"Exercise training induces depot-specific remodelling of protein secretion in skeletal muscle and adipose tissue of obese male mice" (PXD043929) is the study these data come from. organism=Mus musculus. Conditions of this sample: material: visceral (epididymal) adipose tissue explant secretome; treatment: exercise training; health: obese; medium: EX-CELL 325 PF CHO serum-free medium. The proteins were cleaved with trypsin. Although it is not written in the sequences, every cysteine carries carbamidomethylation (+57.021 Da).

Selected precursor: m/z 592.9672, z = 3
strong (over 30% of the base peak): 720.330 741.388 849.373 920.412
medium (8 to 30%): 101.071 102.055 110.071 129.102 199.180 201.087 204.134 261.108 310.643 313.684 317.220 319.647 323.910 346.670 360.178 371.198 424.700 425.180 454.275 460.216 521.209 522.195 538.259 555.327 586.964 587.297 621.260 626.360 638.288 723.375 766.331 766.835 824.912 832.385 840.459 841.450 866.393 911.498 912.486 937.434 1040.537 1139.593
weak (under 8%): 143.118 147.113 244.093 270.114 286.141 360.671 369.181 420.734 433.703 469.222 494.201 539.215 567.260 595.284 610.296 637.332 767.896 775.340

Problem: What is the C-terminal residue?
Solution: Lysine, K.

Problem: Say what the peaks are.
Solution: y(1) (147.11) | y(2) (204.13) | y(3) (317.22) | y(4) (454.28) | y(5) (555.33) | y(6) (626.36) | y(6)²⁺ (313.68) | y(7) (741.39) | y(7)²⁺ (371.20) | y(8) (840.46) | y(8)²⁺ (420.73) | y(9) (911.50) | y(10) (1040.54) | y(11) (1139.59) | y(16)²⁺ (824.91) | b(2) (244.09) | b(5) (539.22) | b(5)²⁺ (270.11) | b(6) (638.29) | b(6)²⁺ (319.65) | b(7)²⁺ (369.18) | b(8) (866.39) | b(8)²⁺ (433.70) | b(9) (937.43) | b(9)²⁺ (469.22) | y(1)-H2O (129.10) | y(7)-H2O (723.38) | b(5)-H2O (521.21) | b(5)-NH3 (522.20) | b(5)-H2O²⁺ (261.11) | b(6)-NH3 (621.26) | b(6)-H2O²⁺ (310.64) | b(7)-NH3 (720.33) | b(7)-H2O²⁺ (360.18) | b(7)-NH3²⁺ (360.67) | b(8)-NH3 (849.37) | b(8)-H2O²⁺ (424.70) | b(9)-NH3 (920.41) | b(9)-H2O²⁺ (460.22) | b(11)-H2O²⁺ (567.26) | a(1) (101.07) | a(6) (610.30) | prec-H2O³⁺ (586.96) | prec-NH3³⁺ (587.30) | internal EA (201.09) | internal AVD (286.14) | internal DATH (425.18) | immonium E (102.06) | immonium H (110.07)

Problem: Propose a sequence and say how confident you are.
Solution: QDGTHVVEAVDATHIGK (99%)